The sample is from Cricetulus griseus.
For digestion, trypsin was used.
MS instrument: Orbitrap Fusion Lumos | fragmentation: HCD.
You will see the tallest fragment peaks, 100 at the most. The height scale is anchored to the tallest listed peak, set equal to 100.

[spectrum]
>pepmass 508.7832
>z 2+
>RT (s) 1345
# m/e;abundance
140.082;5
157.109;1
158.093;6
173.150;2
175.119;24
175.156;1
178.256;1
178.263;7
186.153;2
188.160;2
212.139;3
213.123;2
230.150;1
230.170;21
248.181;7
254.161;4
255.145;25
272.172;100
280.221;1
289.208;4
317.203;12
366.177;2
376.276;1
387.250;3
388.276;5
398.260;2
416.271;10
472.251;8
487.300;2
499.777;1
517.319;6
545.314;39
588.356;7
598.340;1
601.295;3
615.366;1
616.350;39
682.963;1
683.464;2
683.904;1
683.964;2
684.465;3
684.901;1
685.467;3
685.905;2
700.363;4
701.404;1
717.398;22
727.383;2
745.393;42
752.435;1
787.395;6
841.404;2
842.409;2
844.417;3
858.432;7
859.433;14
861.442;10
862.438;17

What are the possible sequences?
[+229.1629]-SVEAEPR - very strong, 99%

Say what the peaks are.
175.12  y1
272.17  y2
472.25  y4
601.30  y5
700.36  y6
317.20  b1
416.27  b2
545.31  b3
616.35  b4
745.39  b5
157.11  y1-18
158.09  y1-17
254.16  y2-18
255.15  y2-17
398.26  b2-18
598.34  b4-18
727.38  b5-18
289.21  a1
388.28  a2
517.32  a3
588.36  a4
717.40  a5
499.78  parent-18^2+
230.17  tag ion

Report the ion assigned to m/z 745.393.
At m/z 745.393: b5, corresponding to the first 5 residues (SVEAE), charge 1+.

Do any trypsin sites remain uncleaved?
There are none.